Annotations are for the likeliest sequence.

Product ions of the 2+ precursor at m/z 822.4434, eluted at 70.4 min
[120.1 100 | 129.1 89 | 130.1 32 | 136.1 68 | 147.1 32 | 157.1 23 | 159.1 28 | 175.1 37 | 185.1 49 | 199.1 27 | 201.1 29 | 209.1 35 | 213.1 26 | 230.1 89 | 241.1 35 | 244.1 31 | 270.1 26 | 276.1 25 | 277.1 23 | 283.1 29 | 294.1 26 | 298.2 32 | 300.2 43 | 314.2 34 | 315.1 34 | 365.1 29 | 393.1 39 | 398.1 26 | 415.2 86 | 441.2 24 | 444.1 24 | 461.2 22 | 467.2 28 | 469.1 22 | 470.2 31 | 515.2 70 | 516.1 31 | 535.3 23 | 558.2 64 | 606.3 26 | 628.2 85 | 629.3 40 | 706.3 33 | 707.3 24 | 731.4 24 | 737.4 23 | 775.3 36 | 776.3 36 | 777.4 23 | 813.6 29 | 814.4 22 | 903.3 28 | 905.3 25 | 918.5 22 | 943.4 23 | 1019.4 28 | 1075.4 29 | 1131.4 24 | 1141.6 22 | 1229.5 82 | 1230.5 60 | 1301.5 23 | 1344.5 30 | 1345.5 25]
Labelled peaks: {"147.1": "y1", "365.1": "y3", "535.3": "y5", "606.3": "y6", "1019.4": "y10", "1229.5": "y12", "737.4": "y14²⁺", "300.2": "b2", "415.2": "b3", "470.2": "b8²⁺", "129.1": "y1-H2O", "201.1": "y2-NH3", "283.1": "b2-NH3", "398.1": "b3-NH3", "461.2": "y4-NH3 or b8-H2O²⁺", "813.6": "prec-H2O²⁺", "120.1": "immonium F", "1230.5": "y12 M+1"}
Candidate sequences:
#1 (cam)-NKDPINEAVAGIFAK: 80%
Measured neutral mass: 1642.872 Da

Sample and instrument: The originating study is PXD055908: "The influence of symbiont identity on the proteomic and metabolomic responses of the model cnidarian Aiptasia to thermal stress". The specimen is from Exaiptasia diaphana. Recorded for this sample: material: host tissue fraction (symbionts removed). Proteolytic enzyme: trypsin. The spectra come from Orbitrap Fusion Lumos, and fragmentation was by HCD. MS2 resolution: low (0.5 m/z tolerance).